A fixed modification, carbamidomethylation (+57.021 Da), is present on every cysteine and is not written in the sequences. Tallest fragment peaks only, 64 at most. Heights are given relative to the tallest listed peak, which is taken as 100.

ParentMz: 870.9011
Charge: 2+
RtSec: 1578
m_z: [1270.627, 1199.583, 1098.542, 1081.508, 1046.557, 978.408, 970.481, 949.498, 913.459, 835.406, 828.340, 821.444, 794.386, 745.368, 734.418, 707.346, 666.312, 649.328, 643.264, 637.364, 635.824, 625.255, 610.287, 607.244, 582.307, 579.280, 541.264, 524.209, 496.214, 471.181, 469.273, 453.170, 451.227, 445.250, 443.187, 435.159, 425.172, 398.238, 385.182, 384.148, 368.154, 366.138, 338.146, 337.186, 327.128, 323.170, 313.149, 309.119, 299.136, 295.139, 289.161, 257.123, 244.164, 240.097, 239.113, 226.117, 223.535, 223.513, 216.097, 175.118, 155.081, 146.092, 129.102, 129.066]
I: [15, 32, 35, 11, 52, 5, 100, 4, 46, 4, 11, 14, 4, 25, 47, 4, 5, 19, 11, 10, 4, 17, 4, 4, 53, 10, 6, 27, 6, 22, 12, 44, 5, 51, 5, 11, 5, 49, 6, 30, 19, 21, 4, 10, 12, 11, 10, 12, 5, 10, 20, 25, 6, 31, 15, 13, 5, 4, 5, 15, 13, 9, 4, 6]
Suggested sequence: [Gln->pyro-Glu]-QNTGSATQGPAYHGVNR
Certainty: 99%
Alternative assignments: n/a
PTMs: cyclisation to pyroglutamate on the N-terminus | Chemical formula: C72H109N25O26 | Calculated monoisotopic mass: 1739.7976 Da | Error: -5.7 ppm | Matched intensity: 58% | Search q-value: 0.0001 | Protein match: AT-rich interactive domain-containing protein 1A (Arid1a, A2BH40) | Location: 1513-1529 | Organism: Mus musculus
Peak annotations: {"internal GP": 155.08, "y1": 175.12, "internal GPA": 226.12, "y2": 289.16, "a3": 299.14, "b3-H2O": 309.12, "b3": 327.13, "b4-H2O": 366.14, "b4": 384.15, "a5": 443.19, "y4": 445.25, "b5-H2O": 453.17, "b5": 471.18, "b6-H2O": 524.21, "y10-NH3(2+)": 541.26, "y5": 582.31, "b7-H2O": 625.26, "b7": 643.26, "y6": 745.37, "b9": 828.34, "y8": 913.46, "y9": 970.48, "y10-NH3": 1081.51, "y10": 1098.54, "y11": 1199.58, "y12": 1270.63}
Looks chimeric with: GGTPPQQQQQQQQQPGASPPAAPGPK (3+, m/z 870.09): b3 216.10, y2 244.16, b4 313.15, y4 398.24, y5 469.27, y7 637.36, b7 666.31, y8 734.42, y9 821.44, y12 1046.56

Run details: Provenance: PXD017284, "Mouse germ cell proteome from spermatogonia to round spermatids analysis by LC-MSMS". Sample species: Mus musculus. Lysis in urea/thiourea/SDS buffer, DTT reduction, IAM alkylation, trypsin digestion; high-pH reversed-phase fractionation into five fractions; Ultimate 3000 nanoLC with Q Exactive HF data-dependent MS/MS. The sample: material: male germ cells; fraction: fraction 2. The proteins had been digested by trypsin. MS instrument: Q Exactive HF | fragmentation: HCD.